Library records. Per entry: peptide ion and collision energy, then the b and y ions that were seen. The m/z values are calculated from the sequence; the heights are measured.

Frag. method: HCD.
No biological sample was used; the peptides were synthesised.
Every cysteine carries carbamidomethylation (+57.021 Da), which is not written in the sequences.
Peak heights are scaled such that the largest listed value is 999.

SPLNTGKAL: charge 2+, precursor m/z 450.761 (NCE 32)
132.10 394 y1+
185.09 982 b2+
203.14 329 y2+
298.18 259 b3+
331.23 205 y3+
358.72 13 y7++
385.21 66 b8++
388.26 337 y4+
407.25 789 y8++
412.22 152 b4+
489.30 406 y5+
513.27 64 b5+
570.29 69 b6+
603.35 999 y6+
716.43 644 y7+
769.42 98 b8+
813.48 47 y8+

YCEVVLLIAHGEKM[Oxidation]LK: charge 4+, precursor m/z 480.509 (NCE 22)
147.11 4 y1+
324.10 40 b2+
348.20 32 y9+++
385.89 129 y10+++
407.23 5 y3+
423.58 179 y11+++
429.73 41 y7++
453.14 74 b3+
456.61 14 y12+++
465.25 173 y8++
521.79 736 y9++
532.64 6 y14+++
552.21 368 b4+
578.33 999 y10++
585.99 32 y15+++
634.87 605 y11++
651.28 362 b5+
684.41 19 y12++
692.85 18 b12++
721.39 24 y6+
764.36 189 b6+
877.45 26 b7+
929.49 6 y8+

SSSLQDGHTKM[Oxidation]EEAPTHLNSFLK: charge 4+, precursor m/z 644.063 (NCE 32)
147.11 535 y1+
175.07 848 b2+
204.14 99 y3++
260.20 264 y2+
262.10 146 b3+
375.19 107 b4+
429.75 372 y7++
528.80 999 y9++
564.31 641 y10++
608.34 317 y5+
652.66 231 y17+++
691.00 641 y18+++
721.42 412 y6+
733.69 533 y19+++
766.87 137 y13++
771.38 542 y20+++
800.39 758 y21+++
829.40 157 y22+++
830.92 149 y14++
858.48 264 y7+
978.49 153 y17++
1036.00 191 y18++
1056.58 599 y9+

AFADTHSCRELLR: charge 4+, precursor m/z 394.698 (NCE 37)
175.12 689 y1+
219.11 145 b2+
288.20 110 y2+
343.72 17 y5++
357.52 286 y8+++
391.20 79 y9+++
401.29 180 y3+
423.73 162 y6++
429.55 18 y10+++
453.23 26 y11+++
467.25 999 y7++
530.33 148 y4+
535.78 490 y8++
586.30 665 y9++
643.82 306 y10++
679.34 138 y11++

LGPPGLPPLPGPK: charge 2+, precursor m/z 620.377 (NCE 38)
147.11 199 y1+
171.11 30 b2+
244.17 999 y2+
268.17 122 b3+
301.19 43 y3+
353.22 93 y7++
365.22 131 b4+
398.24 476 y4+
422.24 68 b5+
486.80 68 y10++
511.32 32 y5+
535.32 232 b6+
608.38 99 y6+
705.43 807 y7+
729.43 9 b8+
818.51 30 y8+
875.53 129 y9+
972.59 335 y10+

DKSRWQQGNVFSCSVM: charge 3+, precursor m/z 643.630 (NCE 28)
150.06 999 y1+
244.13 47 b2+
249.13 212 y2+
550.77 146 b9++
600.30 768 b10++
673.83 675 b11++
717.35 320 b12++
797.36 242 b13++
801.40 83 b6+
840.88 817 b14++
890.42 281 b15++
929.46 64 b7+

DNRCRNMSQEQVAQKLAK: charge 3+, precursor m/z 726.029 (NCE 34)
147.11 681 y1+
218.15 539 y2+
331.23 258 y3+
581.75 104 b9++
646.27 240 b10++
702.31 151 b5+
710.30 499 b11++
759.83 404 b12++
795.35 999 b13++
859.38 957 b14++
923.43 819 b15++
979.97 158 b16++

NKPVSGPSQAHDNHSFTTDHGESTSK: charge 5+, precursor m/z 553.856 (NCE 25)
147.11 24 y1+
243.15 116 b2+
373.18 39 y7++
490.57 42 b14+++
516.56 98 y14+++
531.74 56 y10++
551.27 159 y5+
554.90 999 y15+++
583.32 58 b6+
600.59 87 y16+++
605.27 65 y11++
608.29 88 y6+
609.80 49 b12++
624.27 81 y17+++
648.79 30 y12++
695.97 63 y19+++
728.32 75 y20+++
747.32 93 y21+++
776.34 297 y22+++
809.36 73 y23+++

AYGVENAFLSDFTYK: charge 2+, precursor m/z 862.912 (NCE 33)
147.11 112 y1+
235.11 497 b2+
292.13 999 b3+
310.18 175 y2+
391.20 90 b4+
411.22 252 y3+
520.24 63 b5+
558.29 331 y4+
634.28 43 b6+
673.32 193 y5+
705.32 70 b7+
760.35 580 y6+
873.44 512 y7+
1020.50 674 y8+
1091.54 328 y9+
1205.58 389 y10+
1334.63 478 y11+
1433.69 49 y12+
1490.72 207 y13+